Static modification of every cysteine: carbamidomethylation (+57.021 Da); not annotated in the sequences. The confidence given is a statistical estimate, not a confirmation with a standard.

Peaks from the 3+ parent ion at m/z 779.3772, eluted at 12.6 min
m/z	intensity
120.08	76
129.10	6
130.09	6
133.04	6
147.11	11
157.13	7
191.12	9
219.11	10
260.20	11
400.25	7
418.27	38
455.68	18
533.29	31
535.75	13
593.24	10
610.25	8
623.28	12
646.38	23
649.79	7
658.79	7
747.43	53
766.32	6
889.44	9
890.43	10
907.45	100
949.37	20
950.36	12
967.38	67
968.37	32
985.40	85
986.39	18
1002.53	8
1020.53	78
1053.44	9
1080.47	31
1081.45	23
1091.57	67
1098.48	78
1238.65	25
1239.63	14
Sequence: QGHGTESSGSGLFALCTLDGTLK
How sure: almost certain
Modifications: only the fixed ones
Error: -0.7 ppm
Bonds covered: 12 of 22
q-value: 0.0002
Ions assigned: 147.11: y1, 260.20: y2, 418.27: y4, 533.29: y5, 646.38: y6, 747.43: y7, 907.45: y8, 1020.53: y9, 1091.57: y10, 610.25: b6, 985.40: b11, 1098.48: b12, 623.28: b13^2, 129.10: y1-H2O, 130.09: y1-NH3, 400.25: y4-H2O, 889.44: y8-H2O, 890.43: y8-NH3, 1002.53: y9-H2O, 455.68: b10-H2O^2, 967.38: b11-H2O, 968.37: b11-NH3, 1080.47: b12-H2O, 1081.45: b12-NH3, 649.79: b14-H2O^2, 191.12: int(FA-CO), 219.11: int(FA), 120.08: immonium F, 133.04: immonium C(cam)

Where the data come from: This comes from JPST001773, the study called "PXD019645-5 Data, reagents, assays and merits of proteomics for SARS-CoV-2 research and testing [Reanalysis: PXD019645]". Digestion: trypsin. Instrument | Orbitrap Fusion Lumos.